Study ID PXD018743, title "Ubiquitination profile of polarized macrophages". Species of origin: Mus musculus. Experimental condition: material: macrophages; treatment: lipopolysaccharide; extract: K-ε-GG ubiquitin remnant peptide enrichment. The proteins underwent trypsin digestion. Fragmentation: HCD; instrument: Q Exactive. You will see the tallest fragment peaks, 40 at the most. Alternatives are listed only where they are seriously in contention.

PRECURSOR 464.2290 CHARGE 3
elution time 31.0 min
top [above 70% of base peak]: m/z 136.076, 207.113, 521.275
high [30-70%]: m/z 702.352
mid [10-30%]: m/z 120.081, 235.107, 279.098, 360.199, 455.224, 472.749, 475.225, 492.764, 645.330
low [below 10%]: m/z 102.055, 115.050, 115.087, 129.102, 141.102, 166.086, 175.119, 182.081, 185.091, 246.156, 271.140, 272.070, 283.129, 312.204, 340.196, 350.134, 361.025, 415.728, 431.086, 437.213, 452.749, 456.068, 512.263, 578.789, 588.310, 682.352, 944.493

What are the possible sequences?
1) AYDPK[GG]GGLDNAR 99%

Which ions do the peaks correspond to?
115.050 int. GG
136.076 immonium Y
175.119 y1
207.113 a2
235.107 b2
246.156 y2
279.098 int. YD
312.204 int. PK[GG]-CO
340.196 int. PK[GG]
350.134 b3
360.199 y3
455.224 int. DPK[GG]
472.749 y8++
475.225 y4
521.275 y9++
578.789 y10++
588.310 y5
645.330 y6
682.352 int. PK[GG]GGLD
702.352 y7
944.493 y8

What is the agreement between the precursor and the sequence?
The theoretical value, m/z 464.2285, yields a relative error of +1.1 ppm.

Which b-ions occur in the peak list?
b2 and b3.

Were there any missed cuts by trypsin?
No.

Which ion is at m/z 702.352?
m/z 702.352 = y7; the last 7 residues (GGLDNAR), charge 1+.